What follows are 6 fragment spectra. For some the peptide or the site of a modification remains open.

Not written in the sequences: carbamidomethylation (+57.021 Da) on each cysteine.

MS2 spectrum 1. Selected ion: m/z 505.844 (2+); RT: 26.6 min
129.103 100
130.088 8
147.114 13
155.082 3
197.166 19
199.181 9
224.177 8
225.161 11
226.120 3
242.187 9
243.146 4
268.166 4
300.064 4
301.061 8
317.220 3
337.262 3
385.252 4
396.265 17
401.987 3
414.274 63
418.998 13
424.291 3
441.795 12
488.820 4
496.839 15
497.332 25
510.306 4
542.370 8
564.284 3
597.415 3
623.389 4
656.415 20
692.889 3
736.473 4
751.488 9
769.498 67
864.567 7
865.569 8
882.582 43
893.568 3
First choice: KLLNKPGLK
Conf.: 99%
Formula: C47H87N13O11 | Protein's organism: Homo sapiens
Annotated peaks: [(147.114, "y1 +K"), (317.220, "y3 +GL"), (414.274, "y4 +P"), (542.370, "y5 +K"), (656.415, "y6 +N"), (769.498, "y7 +L"), (385.252, "y7++"), (882.582, "y8 +L"), (441.795, "y8++"), (242.187, "b2 +KL"), (597.415, "b5 +LNK"), (751.488, "b7 +PG"), (864.567, "b8 +L"), (129.103, "y1-H2O"), (130.088, "y1-NH3"), (396.265, "y4-H2O"), (224.177, "b2-H2O"), (225.161, "b2-NH3"), (337.262, "b3-H2O"), (496.839, "p-H2O++"), (497.332, "p-NH3++"), (155.082, "int. PG"), (243.146, "int. NK"), (268.166, "int. PGL"), (865.569, "b8 isotope")]

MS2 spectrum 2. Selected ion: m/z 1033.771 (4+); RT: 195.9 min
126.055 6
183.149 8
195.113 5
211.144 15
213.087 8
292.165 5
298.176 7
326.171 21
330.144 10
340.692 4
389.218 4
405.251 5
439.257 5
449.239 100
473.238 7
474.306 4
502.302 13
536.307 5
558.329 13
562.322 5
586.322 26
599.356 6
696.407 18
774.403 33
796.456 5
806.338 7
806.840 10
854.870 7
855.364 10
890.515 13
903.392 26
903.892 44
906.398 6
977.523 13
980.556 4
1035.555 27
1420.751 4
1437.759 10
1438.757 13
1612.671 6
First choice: M(ox)AAHPLLNLPYSLPPPPPPPPLPPPPSSGDSNSHFGPYY
Conf.: 60%
Annotated peaks: [(806.338, "y15++"), (854.870, "y16++ +P"), (903.392, "y17++ +P"), (977.523, "b9"), (1437.759, "b13"), (806.840, "y15++ isotope"), (855.364, "y16++ isotope"), (903.892, "y17++ isotope"), (1438.757, "b13 isotope")]

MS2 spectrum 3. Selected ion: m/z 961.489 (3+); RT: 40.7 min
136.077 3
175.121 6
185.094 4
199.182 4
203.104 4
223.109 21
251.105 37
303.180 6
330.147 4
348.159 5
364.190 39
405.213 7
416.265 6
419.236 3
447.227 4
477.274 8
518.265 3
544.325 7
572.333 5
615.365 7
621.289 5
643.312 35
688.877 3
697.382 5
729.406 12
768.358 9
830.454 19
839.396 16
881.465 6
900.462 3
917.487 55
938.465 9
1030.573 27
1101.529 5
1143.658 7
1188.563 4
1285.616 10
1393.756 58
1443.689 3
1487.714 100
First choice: GKVEIIANDQGNRTTPSYVAFTDTER
Conf.: 90%
Formula: C123H196N36O44
Annotated peaks: [(175.121, "y1 +R"), (405.213, "y3 +TE"), (621.289, "y5 +TD"), (768.358, "y6 +F"), (839.396, "y7 +A"), (938.465, "y8 +V"), (1101.529, "y9 +Y"), (1188.563, "y10 +S"), (1285.616, "y11 +P"), (643.312, "y11++"), (1487.714, "y13 +TT"), (330.147, "int. PSY-H2O"), (348.159, "int. PSY"), (447.227, "int. PSYV"), (518.265, "int. PSYVA"), (136.077, "imm(Y)")]

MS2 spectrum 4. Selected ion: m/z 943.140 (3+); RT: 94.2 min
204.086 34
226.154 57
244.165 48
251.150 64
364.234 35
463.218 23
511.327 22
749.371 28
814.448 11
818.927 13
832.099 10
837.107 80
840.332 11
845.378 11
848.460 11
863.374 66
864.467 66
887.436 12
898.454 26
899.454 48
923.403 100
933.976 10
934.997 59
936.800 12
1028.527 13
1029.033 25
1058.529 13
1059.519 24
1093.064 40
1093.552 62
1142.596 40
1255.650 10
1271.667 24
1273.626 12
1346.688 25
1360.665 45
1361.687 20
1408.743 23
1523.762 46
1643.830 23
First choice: SDDPKVEFLLNAHSSKDEVQNAVQR as its M+1 isotope
Conf.: 90%
Formula: C120H192N36O43 | Protein's organism: Homo sapiens
Annotated peaks: [(814.448, "y7"), (1058.529, "y9 +DE"), (1273.626, "y11 +SK"), (1360.665, "y12 +S"), (749.371, "y13++ +H"), (898.454, "y16++ +LNA"), (1028.527, "y18++ +FL"), (1093.064, "y19++ +E"), (1142.596, "y20++ +V"), (837.107, "y22+++ +PK"), (1255.650, "y11-H2O"), (1361.687, "y24-NH3++"), (936.800, "p-H2O+++"), (1029.033, "y18++ isotope")]

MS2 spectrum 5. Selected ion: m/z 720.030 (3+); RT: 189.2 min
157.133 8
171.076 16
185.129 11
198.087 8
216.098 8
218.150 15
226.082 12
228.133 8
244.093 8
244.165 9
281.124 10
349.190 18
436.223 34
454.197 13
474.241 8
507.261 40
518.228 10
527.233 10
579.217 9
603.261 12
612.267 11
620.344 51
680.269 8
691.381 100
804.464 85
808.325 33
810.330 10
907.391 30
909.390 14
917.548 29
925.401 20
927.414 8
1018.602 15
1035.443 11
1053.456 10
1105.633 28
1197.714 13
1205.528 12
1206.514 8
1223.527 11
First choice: ENTN(deam)HTQVQSTLLALASMAK
Conf.: 90%
Not ruled out: ENTNHTQ(deam)VQSTLLALASMAK, probability 5%
The site of the modification is ambiguous.
Formula: C90H152N26O33S | Protein's organism: Homo sapiens
Annotated peaks, assuming the first: [(218.150, "y2 +AK"), (349.190, "y3 +M"), (436.223, "y4 +S"), (507.261, "y5 +A"), (620.344, "y6 +L"), (691.381, "y7 +A"), (804.464, "y8 +L"), (917.548, "y9 +L"), (1018.602, "y10 +T"), (1105.633, "y11 +S"), (244.093, "b2 +EN"), (925.401, "b8"), (1053.456, "b9 +Q"), (527.233, "b9++"), (226.082, "b2-H2O"), (579.217, "b5-H2O"), (680.269, "b6-H2O"), (808.325, "b7-H2O"), (907.391, "b8-H2O"), (454.197, "b8-H2O++"), (1035.443, "b9-H2O"), (518.228, "b9-H2O++"), (1223.527, "b11-H2O"), (612.267, "b11-H2O++"), (216.098, "a2"), (157.133, "int. LA-CO"), (185.129, "int. LA"), (228.133, "int. QV")]

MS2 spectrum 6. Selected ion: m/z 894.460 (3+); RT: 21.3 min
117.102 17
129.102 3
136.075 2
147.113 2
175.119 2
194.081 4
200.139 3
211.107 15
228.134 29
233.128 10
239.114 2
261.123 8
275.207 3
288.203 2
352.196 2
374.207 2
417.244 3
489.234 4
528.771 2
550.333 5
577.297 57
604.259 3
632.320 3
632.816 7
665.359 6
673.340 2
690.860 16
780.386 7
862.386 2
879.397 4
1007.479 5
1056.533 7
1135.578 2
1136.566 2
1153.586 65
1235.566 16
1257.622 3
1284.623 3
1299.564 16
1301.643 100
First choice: (ac)-MSKDLEEVKAKVQPYLDDFQKK
Conf.: 90%
Formula: C120H193N29O38S | Protein's organism: Homo sapiens
Annotated peaks: [(147.113, "y1 +K"), (275.207, "y2 +K"), (550.333, "y4 +FQ"), (665.359, "y5 +D"), (780.386, "y6 +D"), (1056.533, "y8 +YL"), (528.771, "y8++"), (1153.586, "y9 +P"), (577.297, "y9++"), (690.860, "y11++ +VQ"), (129.102, "y1-H2O"), (1135.578, "y9-H2O"), (1136.566, "y9-NH3"), (632.320, "y10-H2O++"), (632.816, "y10-NH3++"), (200.139, "int. KA"), (228.134, "int. VQ"), (233.128, "int. PY-CO"), (261.123, "int. PY"), (374.207, "int. PYL"), (489.234, "int. PYLD"), (604.259, "int. PYLDD"), (136.075, "imm(Y)")]

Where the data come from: Organism: Homo sapiens. Fragmented by HCD.